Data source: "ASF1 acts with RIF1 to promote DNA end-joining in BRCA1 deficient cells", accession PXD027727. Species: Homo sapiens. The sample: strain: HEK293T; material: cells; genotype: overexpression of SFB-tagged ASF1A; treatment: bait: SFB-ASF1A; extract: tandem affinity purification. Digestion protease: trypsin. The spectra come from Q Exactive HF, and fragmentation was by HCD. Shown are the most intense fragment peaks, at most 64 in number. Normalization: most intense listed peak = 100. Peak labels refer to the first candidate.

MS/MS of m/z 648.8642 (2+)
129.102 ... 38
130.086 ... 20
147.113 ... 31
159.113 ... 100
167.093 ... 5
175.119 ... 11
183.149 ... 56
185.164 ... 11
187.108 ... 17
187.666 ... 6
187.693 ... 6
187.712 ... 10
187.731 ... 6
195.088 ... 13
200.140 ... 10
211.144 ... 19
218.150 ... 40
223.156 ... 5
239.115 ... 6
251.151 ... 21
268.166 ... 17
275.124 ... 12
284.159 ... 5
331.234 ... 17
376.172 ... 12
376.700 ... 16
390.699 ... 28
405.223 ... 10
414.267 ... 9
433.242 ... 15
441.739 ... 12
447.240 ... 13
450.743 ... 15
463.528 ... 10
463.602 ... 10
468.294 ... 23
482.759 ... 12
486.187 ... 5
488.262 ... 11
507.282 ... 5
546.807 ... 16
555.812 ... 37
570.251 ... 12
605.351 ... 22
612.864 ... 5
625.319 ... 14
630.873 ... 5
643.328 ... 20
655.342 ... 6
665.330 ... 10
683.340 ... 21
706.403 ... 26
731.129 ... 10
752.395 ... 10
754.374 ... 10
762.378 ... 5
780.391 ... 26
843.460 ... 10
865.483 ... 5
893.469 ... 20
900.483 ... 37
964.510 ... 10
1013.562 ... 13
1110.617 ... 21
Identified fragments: y1 +K = 147.113; y2 +A = 218.150; y3 +L = 331.234; y4 +H = 468.294; y5 +H = 605.351; y6 +T = 706.403; y7 +H = 843.460; y8 +G = 900.483; y8 2+ = 450.743; y9 +L = 1013.562; y9 2+ = 507.282; y10 +P = 1110.617; y10 2+ = 555.812; b2 +SV = 187.108; b3 +P = 284.159; y1-H2O = 129.102; y1-NH3 = 130.086; y2-H2O = 200.140; y8-H2O 2+ = 441.739; y10-H2O 2+ = 546.807; a2 = 159.113; int GH-CO = 167.093; int PL-CO = 183.149; int GH = 195.088; int PL = 211.144; int HL-CO = 223.156; int HT = 239.115; int HL = 251.151; int PLG = 268.166; int HH = 275.124; int HTH = 376.172; int PLGH = 405.223; int PLGHTH = 643.328
Proposed peptide: SVPLGHTHHLAK (prob. 99%)
Molecular formula: C58H93N19O15
Monoisotopic mass: 1295.7099 Da
Precursor mass error: +3.1 ppm
Backbone bonds with an ion: 10 of 11
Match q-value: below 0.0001
From protein: Importin-4 (IPO4, Q8TEX9)
Location: 446-457
Stretches of unproven order: S1-V2